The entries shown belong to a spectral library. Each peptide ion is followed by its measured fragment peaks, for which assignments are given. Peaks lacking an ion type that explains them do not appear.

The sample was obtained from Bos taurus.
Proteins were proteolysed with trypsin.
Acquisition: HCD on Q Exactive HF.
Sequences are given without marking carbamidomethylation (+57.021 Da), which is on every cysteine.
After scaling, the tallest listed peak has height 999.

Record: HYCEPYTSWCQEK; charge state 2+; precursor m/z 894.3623
301.13 <999> "b2+"
273.14 <923> "a2+"
110.07 <867> "immonium H"
1198.51 <718> "y9+"
1487.59 <405> "y11+"
564.25 <344> "y4+"
590.20 <327> "b4+"
147.11 <265> "y1+"
837.36 <224> "y6+"
938.40 <218> "y7+"
136.07 <210> "immonium Y"
129.10 <192> "y1-H2O+"
461.16 <181> "b3+"
159.09 <167> "immonium W"
750.33 <146> "y5+"
386.20 <146> "y3-H2O+"
1327.56 <145> "y10+"
1650.63 <141> "y12+"
Confidence in the match: confident

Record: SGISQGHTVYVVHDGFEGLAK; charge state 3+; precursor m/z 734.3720
973.47 <999> "y9+"
836.42 <940> "y8+"
487.24 <769> "y9++"
110.07 <708> "immonium H"
972.47 <678> "y18++"
721.38 <503> "y7+"
147.11 <488> "y1+"
1129.56 <482> "b11+"
218.15 <465> "y2+"
129.10 <451> "y1-H2O+"
1030.49 <449> "b10+"
425.21 <430> "b9-H2O++"
136.08 <384> "immonium Y"
1228.63 <381> "b12+"
867.43 <364> "b9+"
242.15 <361> "int GLA"
935.94 <348> "b18++"
1072.54 <347> "y10+"
258.14 <293> "b3+"
864.93 <275> "y16++"
1334.66 <272> "y12+"
327.16 <238> "b4-H2O+"
120.08 <237> "immonium F"
768.37 <235> "b8+"
130.09 <211> "y1-NH3+"
388.26 <196> "y4+"
1171.60 <193> "y11+"
201.12 <190> "y2-NH3+"
Confidence in the match: confident